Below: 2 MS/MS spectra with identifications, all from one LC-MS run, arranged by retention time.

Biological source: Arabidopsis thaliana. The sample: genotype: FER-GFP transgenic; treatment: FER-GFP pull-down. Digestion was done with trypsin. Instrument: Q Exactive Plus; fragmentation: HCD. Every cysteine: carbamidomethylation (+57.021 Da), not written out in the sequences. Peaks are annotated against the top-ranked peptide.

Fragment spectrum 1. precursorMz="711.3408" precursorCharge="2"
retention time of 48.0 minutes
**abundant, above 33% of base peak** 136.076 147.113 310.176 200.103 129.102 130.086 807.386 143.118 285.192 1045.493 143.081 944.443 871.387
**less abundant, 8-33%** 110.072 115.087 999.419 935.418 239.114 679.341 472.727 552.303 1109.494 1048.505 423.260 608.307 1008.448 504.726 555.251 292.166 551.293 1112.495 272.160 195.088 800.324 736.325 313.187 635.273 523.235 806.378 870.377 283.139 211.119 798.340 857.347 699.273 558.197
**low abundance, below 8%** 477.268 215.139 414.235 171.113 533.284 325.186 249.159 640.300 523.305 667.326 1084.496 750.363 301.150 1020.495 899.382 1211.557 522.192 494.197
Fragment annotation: {"y(1)": 147.113, "y(2)": 310.176, "y(3)": 423.260, "y(4)": 552.303, "y(5)": 667.326, "y(7)": 871.387, "y(8)": 1008.448, "y(8)^2": 504.726, "y(9)": 1109.494, "y(9)^2": 555.251, "y(11)^2": 640.300, "b(2)": 143.081, "b(3)": 200.103, "b(4)": 313.187, "b(5)": 414.235, "b(6)": 551.293, "b(9)": 870.377, "b(10)": 999.419, "b(11)": 1112.495, "y(1)-H2O": 129.102, "y(1)-NH3": 130.086, "y(2)-H2O": 292.166, "y(6)-CH4SO": 750.363, "y(7)-CH4SO": 807.386, "y(8)-CH4SO": 944.443, "y(8)-CH4SO^2": 472.727, "y(9)-CH4SO": 1045.493, "y(11)-CH4SO^2": 608.307, "b(6)-H2O": 533.284, "b(9)-CH4SO": 806.378, "b(10)-CH4SO": 935.418, "b(11)-CH4SO": 1048.505, "a(2)": 115.087, "a(4)": 285.192, "p-CH4SO^2": 679.341, "internal GI-CO": 143.118, "internal GI": 171.113, "internal HG": 195.088, "internal TH-CO": 211.119, "internal IT": 215.139, "internal TH": 239.114, "internal GIT": 272.160, "imm. H": 110.072, "imm. Y": 136.076}
Peptide: AAGITHGM(ox)DELYK
Posterior probability: 0.99

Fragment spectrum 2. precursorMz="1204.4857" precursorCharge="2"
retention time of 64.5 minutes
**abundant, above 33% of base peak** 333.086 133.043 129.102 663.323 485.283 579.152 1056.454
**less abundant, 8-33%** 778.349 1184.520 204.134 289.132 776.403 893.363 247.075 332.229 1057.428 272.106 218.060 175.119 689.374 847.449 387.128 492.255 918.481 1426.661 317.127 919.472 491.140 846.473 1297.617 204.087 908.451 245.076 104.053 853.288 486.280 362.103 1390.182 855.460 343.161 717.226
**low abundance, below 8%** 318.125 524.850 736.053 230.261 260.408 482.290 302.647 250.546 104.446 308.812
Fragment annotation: {"y(2)": 204.134, "y(3)": 332.229, "y(4)": 492.255, "y(6)": 663.323, "y(7)": 778.349, "y(11)": 1297.617, "y(12)": 1426.661, "b(3)": 317.127, "b(7)-H2O": 717.226, "a(2)": 129.102, "a(3)": 289.132, "internal CGD": 333.086, "internal DMD": 362.103, "internal DMDE": 491.140, "imm. M": 104.053, "imm. C(cam)": 133.043}
Peptide: GVCGDMDMDEIKYDDGNCKGK at M+1
Posterior probability: 0.99